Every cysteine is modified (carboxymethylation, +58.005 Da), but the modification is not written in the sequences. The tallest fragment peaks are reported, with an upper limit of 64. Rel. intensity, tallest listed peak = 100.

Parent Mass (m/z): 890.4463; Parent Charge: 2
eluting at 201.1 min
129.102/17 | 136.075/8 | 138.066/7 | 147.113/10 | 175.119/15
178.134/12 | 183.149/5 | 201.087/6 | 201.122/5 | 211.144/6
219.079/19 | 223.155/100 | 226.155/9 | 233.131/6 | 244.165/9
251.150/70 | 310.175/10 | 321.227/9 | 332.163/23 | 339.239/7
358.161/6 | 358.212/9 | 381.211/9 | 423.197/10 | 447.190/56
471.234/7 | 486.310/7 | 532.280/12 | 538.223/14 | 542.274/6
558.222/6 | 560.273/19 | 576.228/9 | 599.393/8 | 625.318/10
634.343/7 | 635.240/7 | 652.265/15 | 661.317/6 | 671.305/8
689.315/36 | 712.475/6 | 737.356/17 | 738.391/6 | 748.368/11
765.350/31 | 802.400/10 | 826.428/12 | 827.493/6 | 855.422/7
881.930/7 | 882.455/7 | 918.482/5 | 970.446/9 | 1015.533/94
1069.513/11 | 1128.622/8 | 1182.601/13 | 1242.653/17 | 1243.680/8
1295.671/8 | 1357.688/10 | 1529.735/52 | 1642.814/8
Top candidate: HIGDDNLPGINSMLQR
Match confidence: 99%
Chemical formula: C74H122N24O25S
Error: +2.6 ppm
Explained intensity: 55%
Measured neutral mass: 1778.878 Da
Specificity: one end was not made by the enzyme
Stretches of unproven order: G3-D4, G9-I10, N11-Q15
Explained peaks:
  175.119 y1
  183.149 internal LP-CO
  211.144 internal LP
  219.079 internal SM
  223.155 a2
  251.150 b2
  332.163 internal SML
  423.197 b4
  538.223 b5
  635.240 b6-NH3
  652.265 b6
  737.356 a7
  748.368 y6
  765.350 b7
  881.930 precursor-NH3^2
  918.482 y8
  1015.533 y9
  1128.622 y10
  1242.653 y11
  1357.688 y12
  1529.735 y14
  1642.814 y15

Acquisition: Species listed for the study: Callithrix jacchus and Mus musculus. The sample: health: normal; time: adult; extract: postsynaptic density fraction. Proteolytic enzyme: trypsin. Recorded with HCD fragmentation (instrument: Q Exactive HF-X).